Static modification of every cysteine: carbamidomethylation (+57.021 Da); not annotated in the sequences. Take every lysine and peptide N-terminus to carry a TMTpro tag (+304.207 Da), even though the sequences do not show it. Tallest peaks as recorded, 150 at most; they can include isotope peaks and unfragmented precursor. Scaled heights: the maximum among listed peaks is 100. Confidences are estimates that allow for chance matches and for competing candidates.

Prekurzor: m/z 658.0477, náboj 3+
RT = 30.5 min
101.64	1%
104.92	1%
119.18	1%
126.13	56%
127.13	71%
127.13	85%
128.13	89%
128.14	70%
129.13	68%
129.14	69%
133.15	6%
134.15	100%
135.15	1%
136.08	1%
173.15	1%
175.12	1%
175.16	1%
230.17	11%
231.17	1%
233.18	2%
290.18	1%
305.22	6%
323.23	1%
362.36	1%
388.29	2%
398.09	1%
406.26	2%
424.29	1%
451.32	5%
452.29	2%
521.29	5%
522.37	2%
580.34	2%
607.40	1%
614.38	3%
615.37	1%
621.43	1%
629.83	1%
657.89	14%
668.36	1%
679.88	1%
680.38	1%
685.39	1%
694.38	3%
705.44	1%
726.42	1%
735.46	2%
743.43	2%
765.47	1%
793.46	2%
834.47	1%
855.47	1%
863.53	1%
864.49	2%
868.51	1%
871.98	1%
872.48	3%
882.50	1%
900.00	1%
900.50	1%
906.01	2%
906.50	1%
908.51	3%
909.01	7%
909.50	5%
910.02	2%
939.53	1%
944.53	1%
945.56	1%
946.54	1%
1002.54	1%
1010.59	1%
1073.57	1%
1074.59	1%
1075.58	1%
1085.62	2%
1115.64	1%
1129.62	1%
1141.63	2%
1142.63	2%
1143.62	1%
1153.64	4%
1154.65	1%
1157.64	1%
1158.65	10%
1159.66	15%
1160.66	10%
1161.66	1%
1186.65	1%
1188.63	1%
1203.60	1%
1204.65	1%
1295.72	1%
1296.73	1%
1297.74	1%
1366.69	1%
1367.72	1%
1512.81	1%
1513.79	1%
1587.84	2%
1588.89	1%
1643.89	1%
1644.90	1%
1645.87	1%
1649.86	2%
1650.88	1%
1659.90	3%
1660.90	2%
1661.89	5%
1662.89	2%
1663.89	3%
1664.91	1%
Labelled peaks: 451.32 = y1 +K | 614.38 = y2 +Y | 743.43 = y3 +E | 872.48 = y4 +E | 726.42 = y6^2 +FK | 406.26 = b1 +T | 521.29 = b2 +D | 668.36 = b3 +F | 615.37 = b5^2 +KE | 679.88 = b6^2 +E | 136.08 = imm(Y) | 305.22 = intact tag | 126.13 = reporter | 127.13 = reporter | 127.13 = reporter | 128.13 = reporter | 128.14 = reporter | 129.13 = reporter | 129.14 = reporter | 133.15 = reporter | 134.15 = reporter | 135.15 = reporter | 680.38 = b6^2+i
Candidate: TDFKEEYK - highly likely, 90%
Elemental formula: C72[13C]21H145N13[15N]6O26; Monoisotopic mass: 1971.1135 Da; Precursor error: +3.9 ppm; Matched intensity: 78%; Bonds covered: 7 of 7; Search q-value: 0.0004; Protein: Protein piccolo (Pclo, Q9QYX7); Location: 139-146; Observed mass: 1971.121 Da

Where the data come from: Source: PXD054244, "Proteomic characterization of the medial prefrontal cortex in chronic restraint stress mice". Sample species: Mus musculus. Chronic restraint stress was used to model depression in mice, and proteins of the medial prefrontal cortex were compared between stressed and control mice by TMT-labelled quantitative proteomics. Differential proteins were analysed for functional enrichment, pointing to synaptic function, autophagy and Wnt2b/beta-catenin signalling. The sample: material: medial prefrontal cortex. Digest: trypsin. The mass spectrometer used for acquisition was Orbitrap Fusion Lumos.